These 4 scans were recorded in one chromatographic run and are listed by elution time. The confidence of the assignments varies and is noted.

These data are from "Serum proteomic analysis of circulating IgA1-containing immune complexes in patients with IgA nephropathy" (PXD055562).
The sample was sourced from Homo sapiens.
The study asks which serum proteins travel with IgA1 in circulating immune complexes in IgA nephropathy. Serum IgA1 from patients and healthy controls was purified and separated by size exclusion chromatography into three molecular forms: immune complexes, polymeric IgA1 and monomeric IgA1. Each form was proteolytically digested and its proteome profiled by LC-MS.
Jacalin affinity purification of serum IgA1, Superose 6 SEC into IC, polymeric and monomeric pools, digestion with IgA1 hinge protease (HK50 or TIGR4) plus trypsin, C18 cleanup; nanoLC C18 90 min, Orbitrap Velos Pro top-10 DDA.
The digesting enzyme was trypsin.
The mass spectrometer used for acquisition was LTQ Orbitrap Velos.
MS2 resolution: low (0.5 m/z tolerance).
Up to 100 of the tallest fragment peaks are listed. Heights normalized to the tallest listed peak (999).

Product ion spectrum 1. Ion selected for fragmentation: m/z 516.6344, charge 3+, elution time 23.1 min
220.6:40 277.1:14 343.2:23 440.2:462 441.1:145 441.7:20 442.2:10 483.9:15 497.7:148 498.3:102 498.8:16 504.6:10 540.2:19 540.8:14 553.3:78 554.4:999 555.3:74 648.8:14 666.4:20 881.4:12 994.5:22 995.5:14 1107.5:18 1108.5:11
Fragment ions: no ion series assigned
Candidates: unidentified

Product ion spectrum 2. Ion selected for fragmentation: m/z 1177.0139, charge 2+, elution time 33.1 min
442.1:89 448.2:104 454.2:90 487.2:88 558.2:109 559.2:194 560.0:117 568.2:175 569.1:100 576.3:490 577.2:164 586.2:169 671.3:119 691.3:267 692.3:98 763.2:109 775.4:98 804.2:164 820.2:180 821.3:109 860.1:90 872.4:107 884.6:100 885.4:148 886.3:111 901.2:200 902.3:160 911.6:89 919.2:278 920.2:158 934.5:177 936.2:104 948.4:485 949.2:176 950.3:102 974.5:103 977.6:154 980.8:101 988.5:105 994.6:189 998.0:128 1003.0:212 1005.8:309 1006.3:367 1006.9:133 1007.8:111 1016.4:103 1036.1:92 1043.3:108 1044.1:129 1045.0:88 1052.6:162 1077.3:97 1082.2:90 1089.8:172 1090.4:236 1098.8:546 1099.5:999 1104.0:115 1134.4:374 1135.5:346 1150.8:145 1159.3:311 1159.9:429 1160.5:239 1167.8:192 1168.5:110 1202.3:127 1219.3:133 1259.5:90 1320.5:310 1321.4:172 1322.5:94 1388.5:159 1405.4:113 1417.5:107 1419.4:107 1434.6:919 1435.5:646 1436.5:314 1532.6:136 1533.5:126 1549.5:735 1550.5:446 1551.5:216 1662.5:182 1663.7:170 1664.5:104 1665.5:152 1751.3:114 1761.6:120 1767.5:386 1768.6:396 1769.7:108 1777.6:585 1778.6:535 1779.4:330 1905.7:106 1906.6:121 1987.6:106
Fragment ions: y12+ (1434.6), y13+ (1549.5), y12+ M+1 (1435.5), b16+ (1777.6), y19++ (1098.8), b16+ M+1 (1778.6), y5+ (576.3), y8+ (948.4), y13+ M+1 (1550.5), y15+ M+1 (1768.6), y15+ (1767.5), y10+ (1134.4), y18++ (1006.3), y11+ (1320.5), b9+ (919.2), y6+ (691.3), b18++ (1003.0), b9-H2O+ (901.2), y5-NH3+ (559.2), precursor-H2O++ (1167.8), b15+ (1662.5), y7+ (820.2), b6-H2O+ (568.2), y11+ M+1 (1321.4), b15+ M+1 (1663.7), b6+ (586.2), y5+ M+1 (577.2), b8+ (804.2), b13-NH3+ (1388.5), b9+ M+1 (920.2), y17++ (977.6), b11+ (1219.3), b11-NH3+ (1202.3), b17+ M+1 (1906.6), b7-H2O+ (671.3), b20++ (1104.0), b13+ (1405.4), a6+ or y5-H2O+ (558.2), y7+ M+1 (821.3), y12-NH3+ (1417.5), b17+ (1905.7), b18-NH3+ (1987.6), y4+ (448.2), y13++ (775.4), y6+ M+1 (692.3), y9+ (1077.3), b5+ (487.2)
Candidates: {"GVWGSVCDDNWGEKEDQVVCK": "99%"}

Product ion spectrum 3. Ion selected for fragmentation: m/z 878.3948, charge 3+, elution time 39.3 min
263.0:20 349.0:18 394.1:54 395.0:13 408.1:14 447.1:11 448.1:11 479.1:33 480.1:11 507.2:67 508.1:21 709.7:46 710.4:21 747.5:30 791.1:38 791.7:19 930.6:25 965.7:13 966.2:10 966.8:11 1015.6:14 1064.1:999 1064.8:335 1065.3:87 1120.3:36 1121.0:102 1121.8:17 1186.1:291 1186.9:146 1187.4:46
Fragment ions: y19++ (1064.1), y21++ (1186.1), b21-H2O++ or b21-NH3++ (1186.9), b4+ (507.2), b3+ (394.1), y19+++ (709.7), y21+++ (791.1), y20++ (1120.3), y16++ (930.6), b4+ M+1 (508.1), b2+ (263.0), b3+ M+1 (395.0)
Candidates: {"YVMLPVADQYDCITHYEGSTCPK": "90%"}

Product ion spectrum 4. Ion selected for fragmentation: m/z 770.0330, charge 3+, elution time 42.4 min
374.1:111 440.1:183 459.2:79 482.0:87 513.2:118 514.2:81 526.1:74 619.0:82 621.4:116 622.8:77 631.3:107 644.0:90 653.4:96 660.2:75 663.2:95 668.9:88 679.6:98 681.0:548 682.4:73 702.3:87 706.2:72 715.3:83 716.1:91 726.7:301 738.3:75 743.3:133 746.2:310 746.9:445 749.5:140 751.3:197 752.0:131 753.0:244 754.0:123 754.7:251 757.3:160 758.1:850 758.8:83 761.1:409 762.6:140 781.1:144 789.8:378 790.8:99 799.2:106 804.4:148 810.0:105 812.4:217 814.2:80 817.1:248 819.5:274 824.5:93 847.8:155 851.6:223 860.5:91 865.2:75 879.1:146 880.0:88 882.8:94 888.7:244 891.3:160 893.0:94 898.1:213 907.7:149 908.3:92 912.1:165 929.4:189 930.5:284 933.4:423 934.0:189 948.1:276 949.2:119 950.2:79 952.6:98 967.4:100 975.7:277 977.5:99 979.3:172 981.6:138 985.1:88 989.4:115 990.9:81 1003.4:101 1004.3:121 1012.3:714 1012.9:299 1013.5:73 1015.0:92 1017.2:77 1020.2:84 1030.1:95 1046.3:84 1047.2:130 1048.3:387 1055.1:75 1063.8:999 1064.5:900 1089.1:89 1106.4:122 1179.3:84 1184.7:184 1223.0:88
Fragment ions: b21++ (1063.8), b20++ (1012.3), b13++ (681.0), b14++ (746.9), b18++ (933.4), b15++ (789.8), b17++ (898.1), y10+ (1047.2), b4+ (374.1), b12++ (631.3), b21-H2O++ (1055.1)
Candidates: {"STGKPTLYNVSLVMSDTAGTCY": "99%"}